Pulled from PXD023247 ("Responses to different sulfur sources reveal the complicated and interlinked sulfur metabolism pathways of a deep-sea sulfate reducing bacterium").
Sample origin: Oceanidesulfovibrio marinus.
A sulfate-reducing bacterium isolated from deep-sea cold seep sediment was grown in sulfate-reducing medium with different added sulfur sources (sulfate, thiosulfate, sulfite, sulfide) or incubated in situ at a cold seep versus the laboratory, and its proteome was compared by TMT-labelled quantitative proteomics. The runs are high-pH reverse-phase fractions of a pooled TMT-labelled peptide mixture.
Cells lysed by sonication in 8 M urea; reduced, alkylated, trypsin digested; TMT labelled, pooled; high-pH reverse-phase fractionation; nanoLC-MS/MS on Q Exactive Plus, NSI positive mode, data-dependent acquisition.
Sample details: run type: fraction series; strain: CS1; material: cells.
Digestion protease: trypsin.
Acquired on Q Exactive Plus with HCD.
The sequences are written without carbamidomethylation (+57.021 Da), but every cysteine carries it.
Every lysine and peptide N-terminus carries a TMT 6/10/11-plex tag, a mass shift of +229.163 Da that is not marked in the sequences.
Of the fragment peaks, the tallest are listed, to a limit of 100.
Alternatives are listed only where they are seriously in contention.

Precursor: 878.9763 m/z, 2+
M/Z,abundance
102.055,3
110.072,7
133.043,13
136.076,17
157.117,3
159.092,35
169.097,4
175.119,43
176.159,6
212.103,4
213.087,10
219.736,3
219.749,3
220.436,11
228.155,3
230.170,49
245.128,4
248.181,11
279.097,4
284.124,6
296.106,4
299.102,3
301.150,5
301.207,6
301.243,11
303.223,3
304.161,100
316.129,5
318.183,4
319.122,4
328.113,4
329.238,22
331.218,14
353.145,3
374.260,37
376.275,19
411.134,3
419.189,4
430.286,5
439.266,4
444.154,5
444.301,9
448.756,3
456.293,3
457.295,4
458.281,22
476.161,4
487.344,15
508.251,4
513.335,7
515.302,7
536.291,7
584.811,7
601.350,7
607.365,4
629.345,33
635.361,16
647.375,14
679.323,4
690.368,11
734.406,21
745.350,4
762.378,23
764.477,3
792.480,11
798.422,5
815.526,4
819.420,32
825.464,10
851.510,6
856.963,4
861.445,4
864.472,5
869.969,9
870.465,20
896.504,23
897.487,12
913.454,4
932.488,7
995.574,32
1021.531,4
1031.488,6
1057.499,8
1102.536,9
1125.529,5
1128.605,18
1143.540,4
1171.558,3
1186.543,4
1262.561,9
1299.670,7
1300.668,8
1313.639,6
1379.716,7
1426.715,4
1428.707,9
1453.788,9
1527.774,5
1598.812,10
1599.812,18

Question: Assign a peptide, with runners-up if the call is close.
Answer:
1. VEGNPVAVPFVDER: high

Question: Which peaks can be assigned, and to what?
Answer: 102.055 imm(E) | 175.119 y_1 | 230.170 whole tag | 301.243 a_1 | 304.161 y_2 | 329.238 b_1 | 419.189 y_3 | 430.286 a_2 | 458.281 b_2 | 515.302 b_3 | 601.350 a_4 | 629.345 b_4 | 745.350 y_6-NH3 | 762.378 y_6 | 825.464 b_6 | 861.445 y_7 | 869.969 prec-H2O++ | 870.465 prec-NH3++ | 896.504 b_7 | 932.488 y_8 | 995.574 b_8 | 1128.605 y_10 | 1299.670 y_12 | 1300.668 y_12 isotope | 1428.707 y_13 | 1453.788 b_12

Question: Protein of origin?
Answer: 4Fe-4S binding protein (E8L03_17330, A0ABX6NJ06), residues 487 to 500 (not unique: other genes encoding it, 1).

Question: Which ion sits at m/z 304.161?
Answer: You are looking at y_2 at m/z 304.161, which corresponds to the last 2 residues (ER), charge 1+.

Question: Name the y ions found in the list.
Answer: y1, y2, y3, y6, y7, y8, y10, y12 and y13.

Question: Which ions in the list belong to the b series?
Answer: b1, b2, b3, b4, b6, b7, b8 and b12.